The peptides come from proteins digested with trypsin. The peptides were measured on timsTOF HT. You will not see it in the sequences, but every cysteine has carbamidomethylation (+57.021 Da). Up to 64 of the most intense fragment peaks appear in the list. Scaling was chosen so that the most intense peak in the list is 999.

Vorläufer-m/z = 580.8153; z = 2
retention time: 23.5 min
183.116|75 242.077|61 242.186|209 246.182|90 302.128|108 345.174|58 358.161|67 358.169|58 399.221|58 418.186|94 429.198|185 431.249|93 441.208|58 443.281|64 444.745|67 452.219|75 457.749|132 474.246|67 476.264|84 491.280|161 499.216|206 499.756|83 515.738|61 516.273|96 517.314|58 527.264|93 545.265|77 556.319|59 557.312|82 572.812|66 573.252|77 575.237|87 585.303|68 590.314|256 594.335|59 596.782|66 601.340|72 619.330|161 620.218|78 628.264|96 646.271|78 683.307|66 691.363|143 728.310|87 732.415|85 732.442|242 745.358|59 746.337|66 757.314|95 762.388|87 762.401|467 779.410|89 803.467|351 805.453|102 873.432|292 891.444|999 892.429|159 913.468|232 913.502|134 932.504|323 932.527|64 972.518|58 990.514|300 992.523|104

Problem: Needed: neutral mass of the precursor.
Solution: The calculation (m/z − 1.00728) × 2 returns 1159.616 Da.

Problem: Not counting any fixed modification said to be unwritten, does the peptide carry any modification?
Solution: No, nothing to report.

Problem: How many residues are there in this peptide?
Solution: A total of 10 residues.

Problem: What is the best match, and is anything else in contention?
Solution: DIEALQKDTK [near certain]

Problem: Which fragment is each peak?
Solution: 803.467 y7 | 932.504 y8 | 913.468 b8 | 429.198 b4 | 491.280 y4 | 619.330 y5 | 457.749 y8-H2O²⁺ | 732.415 y6 | 601.340 y5-H2O | 474.246 y4-NH3 | 358.161 b3 | 345.174 y3-H2O